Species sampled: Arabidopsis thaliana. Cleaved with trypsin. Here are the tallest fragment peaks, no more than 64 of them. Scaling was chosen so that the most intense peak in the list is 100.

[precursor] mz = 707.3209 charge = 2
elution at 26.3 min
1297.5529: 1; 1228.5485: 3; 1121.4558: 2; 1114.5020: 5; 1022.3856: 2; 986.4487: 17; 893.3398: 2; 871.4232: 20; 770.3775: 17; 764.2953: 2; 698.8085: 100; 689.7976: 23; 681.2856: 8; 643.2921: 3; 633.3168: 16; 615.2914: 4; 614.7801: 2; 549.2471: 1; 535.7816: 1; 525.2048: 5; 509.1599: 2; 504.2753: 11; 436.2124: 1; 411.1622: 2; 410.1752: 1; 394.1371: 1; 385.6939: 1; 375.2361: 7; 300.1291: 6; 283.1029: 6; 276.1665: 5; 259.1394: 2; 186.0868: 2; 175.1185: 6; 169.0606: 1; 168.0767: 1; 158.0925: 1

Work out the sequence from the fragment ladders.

Precursor m/z 707.3209, charge 2+, neutral mass 1412.627 Da.

y series, read from the C-terminus, starting from water plus a proton (19.018):
y1 175.1185: +156.1007 = R
y2 276.1665: +101.0480 = T
y3 375.2361: +99.0696 = V
y4 504.2753: +129.0392 = E
y5 633.3168: +129.0415 = E
y6 770.3775: +137.0607 = H
y7 871.4232: +101.0457 = T
y8 986.4487: +115.0255 = D
y9 1114.5020: +128.0533 = Q
y10 1228.5485: +114.0465 = N
Last y -> MH+ (whole peptide): 185.09 = possibly A + N, or G + Q

Take a proton (1.007) as the start and read the b series from the N-terminus:
b2 186.0868: +185.0795 = possibly A + N, or G + Q
b3 300.1291: +114.0423 = N

Result: [185.0795 Da]NQDTHEEVTR, incomplete where a mass is shown.

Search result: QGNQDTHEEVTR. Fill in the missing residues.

185.0795 Da is QG, whose residues add up to 185.080.
Calculated mass 1412.628 Da; observed 1412.627 Da.

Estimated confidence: very strong
Explained peaks: 698.8085 [precursor-NH3++]; 871.4232 [y7]; 770.3775 [y6]; 986.4487 [y8]; 633.3168 [y5]; 504.2753 [y4]; 375.2361 [y3]; 283.1029 [b3-NH3]; 175.1185 [y1]; 300.1291 [b3]; 276.1665 [y2]; 1114.5020 [y9]; 525.2048 [b5-H2O]; 643.2921 [y11++]; 1228.5485 [y10]; 764.2953 [b7-NH3]; 614.7801 [y10++]; 1022.3856 [b9-NH3]; 411.1622 [b4-NH3]; 186.0868 [b2]; 1121.4558 [b10-NH3]; 893.3398 [b8-NH3]; 259.1394 [y2-NH3]; 385.6939 [y6++]; 436.2124 [y7++]; 169.0606 [b2-NH3]; 549.2471 [y9-NH3++]; 410.1752 [b4-H2O]; 158.0925 [a2]; 168.0767 [b2-H2O]